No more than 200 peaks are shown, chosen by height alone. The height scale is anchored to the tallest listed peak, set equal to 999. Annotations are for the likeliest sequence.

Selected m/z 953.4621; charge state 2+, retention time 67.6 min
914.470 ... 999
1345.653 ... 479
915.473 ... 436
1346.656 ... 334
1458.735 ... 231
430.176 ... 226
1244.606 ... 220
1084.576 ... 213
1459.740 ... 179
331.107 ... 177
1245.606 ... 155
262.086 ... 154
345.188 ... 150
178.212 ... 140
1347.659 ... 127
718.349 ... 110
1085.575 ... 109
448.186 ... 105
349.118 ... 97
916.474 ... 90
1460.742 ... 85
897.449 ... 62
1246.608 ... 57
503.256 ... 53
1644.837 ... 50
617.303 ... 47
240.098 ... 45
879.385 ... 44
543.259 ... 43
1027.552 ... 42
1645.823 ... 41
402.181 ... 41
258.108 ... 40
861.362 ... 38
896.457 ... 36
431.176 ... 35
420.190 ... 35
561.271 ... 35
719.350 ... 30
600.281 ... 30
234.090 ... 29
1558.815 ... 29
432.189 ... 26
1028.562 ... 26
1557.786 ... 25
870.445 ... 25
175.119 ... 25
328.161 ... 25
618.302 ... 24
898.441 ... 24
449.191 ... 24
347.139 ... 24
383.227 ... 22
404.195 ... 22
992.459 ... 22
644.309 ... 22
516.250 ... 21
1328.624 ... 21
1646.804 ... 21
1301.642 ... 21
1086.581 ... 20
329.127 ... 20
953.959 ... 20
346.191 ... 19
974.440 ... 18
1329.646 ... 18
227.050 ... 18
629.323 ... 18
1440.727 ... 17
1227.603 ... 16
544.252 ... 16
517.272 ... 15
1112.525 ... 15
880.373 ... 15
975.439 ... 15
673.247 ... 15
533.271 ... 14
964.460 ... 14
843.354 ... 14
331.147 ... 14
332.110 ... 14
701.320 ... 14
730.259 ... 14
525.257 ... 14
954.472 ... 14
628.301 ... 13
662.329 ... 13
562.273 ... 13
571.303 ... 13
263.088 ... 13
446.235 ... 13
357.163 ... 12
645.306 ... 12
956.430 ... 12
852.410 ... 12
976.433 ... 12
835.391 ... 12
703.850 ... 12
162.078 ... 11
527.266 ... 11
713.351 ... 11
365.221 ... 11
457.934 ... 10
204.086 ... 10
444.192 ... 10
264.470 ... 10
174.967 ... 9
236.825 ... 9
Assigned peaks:
y9: 914.470
y13: 1345.653
y9 13C: 915.473
y13 13C: 1346.656
y14: 1458.735
b4-H2O: 430.176
y12: 1244.606
y11: 1084.576
y14 13C: 1459.740
b3-H2O: 331.107
y12 13C: 1245.606
b2: 262.086
y3: 345.188
y13 13C2: 1347.659
y7: 718.349
y11 13C: 1085.575
b4: 448.186
b3: 349.118
y9 13C2: 916.474
y14 13C2: 1460.742
y9-NH3: 897.449
y12 13C2: 1246.608
y5: 503.256
y16: 1644.837
y6: 617.303
b5-H2O: 543.259
y10: 1027.552
b8-H2O: 861.362
y9-H2O: 896.457
b4-H2O 13C: 431.176
a4: 420.190
b5: 561.271
y7 13C: 719.350
a2: 234.090
int ITC(cam)G: 432.189
y10 13C: 1028.562
y1: 175.119
y3-NH3: 328.161
y6 13C: 618.302
b4 13C: 449.191
int C(cam)SV: 347.139
b9: 992.459
b6-H2O: 644.309
y13-NH3: 1328.624
y11 13C2: 1086.581
int C(cam)SV-H2O: 329.127
y3 13C: 346.191
b9-H2O: 974.440
y14-H2O: 1440.727
b9-H2O 13C: 975.439
a9: 964.460
b3-H2O 13C: 332.110
y7-NH3: 701.320
b5 13C: 562.273
b2 13C: 263.088
y4: 446.235
b6-H2O 13C: 645.306
Ranked matches:
1) TC(cam)SVITC(cam)GIPVTNGTP(ox)GR (0.75)

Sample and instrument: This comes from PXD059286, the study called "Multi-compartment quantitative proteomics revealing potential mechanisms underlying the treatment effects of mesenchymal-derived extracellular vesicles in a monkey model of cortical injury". Sample: Macaca mulatta. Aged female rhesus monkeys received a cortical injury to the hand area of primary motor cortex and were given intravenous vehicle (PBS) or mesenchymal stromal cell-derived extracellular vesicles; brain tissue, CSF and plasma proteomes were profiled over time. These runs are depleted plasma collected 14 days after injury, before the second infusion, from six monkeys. Sample details: material: depleted plasma; health: cortical injury of primary motor cortex; time: 14 days after injury (before second infusion). The enzyme used for digestion was trypsin. Note that the data were acquired on Orbitrap Fusion Lumos with HCD fragmentation.